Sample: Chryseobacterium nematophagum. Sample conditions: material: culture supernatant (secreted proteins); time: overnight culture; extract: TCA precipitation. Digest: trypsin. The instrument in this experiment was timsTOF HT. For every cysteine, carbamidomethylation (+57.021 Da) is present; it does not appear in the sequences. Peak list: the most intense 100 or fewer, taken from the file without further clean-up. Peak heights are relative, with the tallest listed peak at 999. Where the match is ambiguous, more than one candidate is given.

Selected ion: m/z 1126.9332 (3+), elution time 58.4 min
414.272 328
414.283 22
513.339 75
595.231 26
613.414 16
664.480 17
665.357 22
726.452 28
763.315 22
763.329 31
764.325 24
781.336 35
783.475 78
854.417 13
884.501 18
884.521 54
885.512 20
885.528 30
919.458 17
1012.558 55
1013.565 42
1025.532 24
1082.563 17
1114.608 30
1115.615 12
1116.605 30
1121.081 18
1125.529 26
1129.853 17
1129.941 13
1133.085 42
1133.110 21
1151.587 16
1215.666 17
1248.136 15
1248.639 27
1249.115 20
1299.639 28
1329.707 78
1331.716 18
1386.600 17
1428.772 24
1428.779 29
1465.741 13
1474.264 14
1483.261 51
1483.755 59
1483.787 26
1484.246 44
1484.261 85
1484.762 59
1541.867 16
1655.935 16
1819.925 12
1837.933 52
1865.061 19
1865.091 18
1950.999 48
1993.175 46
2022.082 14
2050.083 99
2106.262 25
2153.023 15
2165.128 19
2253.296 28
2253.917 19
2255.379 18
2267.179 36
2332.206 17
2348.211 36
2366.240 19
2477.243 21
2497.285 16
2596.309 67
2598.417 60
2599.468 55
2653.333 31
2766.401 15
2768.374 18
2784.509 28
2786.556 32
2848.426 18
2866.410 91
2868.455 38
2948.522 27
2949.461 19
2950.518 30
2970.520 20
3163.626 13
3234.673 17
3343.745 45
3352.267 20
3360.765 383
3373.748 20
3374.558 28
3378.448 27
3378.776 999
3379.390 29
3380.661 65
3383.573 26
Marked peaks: 3378.776 is precursor+; 414.272 is y(4)+; 2050.083 is b(18)+; 2866.410 is b(26)+; 1484.261 is b(27)++ M+2; 1329.707 is y(13)+; 783.475 is y(8)+; 513.339 is y(5)+; 2596.309 is b(23)+; 2598.417 is y(24)+; 1483.755 is b(27)++ M+1; 1484.762 is b(27)++ M+3; 884.521 is y(9)+; 1837.933 is b(16)+; 1483.261 is b(27)++; 1950.999 is b(17)+; 1993.175 is y(19)+; 1484.246 is b(27)++ M+2; 1133.085 is b(20)++; 2348.211 is b(21)-H2O+; 781.336 is b(7)+; 2653.333 is b(24)+; 763.329 is b(7)-H2O+; 885.528 is y(9)+ M+1; 1114.608 is y(11)+; 2253.296 is y(21)+; 726.452 is y(7)+; 2784.509 is y(26)+; 1248.639 is b(22)++ M+1; 2948.522 is b(27)-NH3+; 595.231 is b(5)+; 2106.262 is y(20)+; 764.325 is b(7)-H2O+ M+1; 1428.772 is y(14)+; 1025.532 is b(18)++; 665.357 is y(13)++; 2477.243 is b(22)-H2O+; 2366.240 is b(21)+; 1865.061 is y(18)+; 2848.426 is b(26)-H2O+; 919.458 is b(16)++; 1082.563 is b(19)++; 1215.666 is y(12)+; 1386.600 is b(12)+; 1541.867 is y(15)+; 1248.136 is b(22)++; 2022.082 is a(18)+; 1474.264 is b(27)-H2O++; 854.417 is b(15)-NH3++; 1819.925 is b(16)-H2O+; 1115.615 is y(11)+ M+1
Interpretation: TSYNESVTDEFIKPIILVNTTETGNVVPVAK
Reliability: firm, 99%
Not ruled out: none
Mods: none | Molecular formula: C151H244N36O51 | Calculated mass: 3377.7606 Da | Mass error: +5.1 ppm | Share of listed intensity explained: 67% | Bonds covered: 17 of 30 | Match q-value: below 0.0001 | Source protein: 2,3-bisphosphoglycerate-independent phosphoglycerate mutase (gpmI, A0A3M7LCH8) | Protein positions: 221-251 | Species: Chryseobacterium nematophagum | Observed mass: 3377.778 Da | Stretches of unproven order: T1-E5, S6-V7, T8-E10, P14-I16, N25-V26, P28-K31